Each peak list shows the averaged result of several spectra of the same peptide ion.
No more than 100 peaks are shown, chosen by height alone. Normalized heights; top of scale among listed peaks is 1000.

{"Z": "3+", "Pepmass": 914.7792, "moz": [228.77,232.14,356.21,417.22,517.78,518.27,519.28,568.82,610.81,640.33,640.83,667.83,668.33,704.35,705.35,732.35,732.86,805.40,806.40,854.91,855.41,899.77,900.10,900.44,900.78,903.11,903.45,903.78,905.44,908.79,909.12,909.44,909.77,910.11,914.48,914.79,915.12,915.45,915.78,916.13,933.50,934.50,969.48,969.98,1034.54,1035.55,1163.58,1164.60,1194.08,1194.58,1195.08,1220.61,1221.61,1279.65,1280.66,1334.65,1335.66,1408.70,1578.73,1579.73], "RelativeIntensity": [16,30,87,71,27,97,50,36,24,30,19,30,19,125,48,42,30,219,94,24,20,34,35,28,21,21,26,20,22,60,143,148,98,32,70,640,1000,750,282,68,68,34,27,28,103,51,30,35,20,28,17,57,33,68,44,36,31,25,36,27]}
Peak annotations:
m/z 232.14: y(2) +GR
m/z 417.22: y(4) +GQ
m/z 518.27: y(5) +T
m/z 704.35: y(6) +W
m/z 805.40: y(7) +T
m/z 933.50: y(8) +K
m/z 1034.54: y(9) +T
m/z 517.78: y(9)²⁺
m/z 1163.58: y(10) +E
m/z 1220.61: y(11) +G
m/z 610.81: y(11)²⁺
m/z 1334.65: y(12) +N
m/z 667.83: y(12)²⁺
m/z 732.35: y(13)²⁺ +E
m/z 1578.73: y(14) +D
m/z 1194.08: y(21)²⁺
m/z 356.21: b(3) +AQR
m/z 1279.65: b(11)
m/z 640.33: b(11)²⁺
m/z 1408.70: b(12) +E
m/z 854.91: b(15)²⁺ +NGE
m/z 905.44: b(16)²⁺ +T
m/z 969.48: b(17)²⁺ +K
m/z 908.79: prec-H2O³⁺
m/z 909.12: prec-NH3³⁺
m/z 914.79: prec³⁺
m/z 519.28: y(5) 13C
m/z 640.83: b(11)²⁺ 13C
m/z 668.33: y(12)²⁺ 13C
m/z 705.35: y(6) 13C
m/z 732.86: y(13)²⁺ 13C
m/z 806.40: y(7) 13C
m/z 855.41: b(15)²⁺ 13C
m/z 909.44: prec-NH3³⁺ 13C
m/z 909.77: prec-NH3³⁺ 13C2
m/z 910.11: prec-NH3³⁺ 13C3
m/z 915.12: prec³⁺ 13C
m/z 915.45: prec³⁺ 13C2
m/z 915.78: prec³⁺ 13C3
m/z 934.50: y(8) 13C
m/z 969.98: b(17)²⁺ 13C
m/z 1035.55: y(9) 13C
m/z 1164.60: y(10) 13C
m/z 1194.58: y(21)²⁺ 13C
m/z 1195.08: y(21)²⁺ 13C2
m/z 1221.61: y(11) 13C
m/z 1280.66: b(11) 13C
m/z 1335.66: y(12) 13C
m/z 1579.73: y(14) 13C
Best candidate: AQRPAKYSYVDENGETKTWTGQGR (99%)
Molecular formula: C118H180N36O40
Calculated monoisotopic mass: 2741.3158 Da
Share of listed intensity explained: 93%
Bond coverage: 13 of 23
Protein match: DNA-binding protein H-NS (hns, P0ACF8)

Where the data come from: Organism: Escherichia coli. Fragmentation = HCD.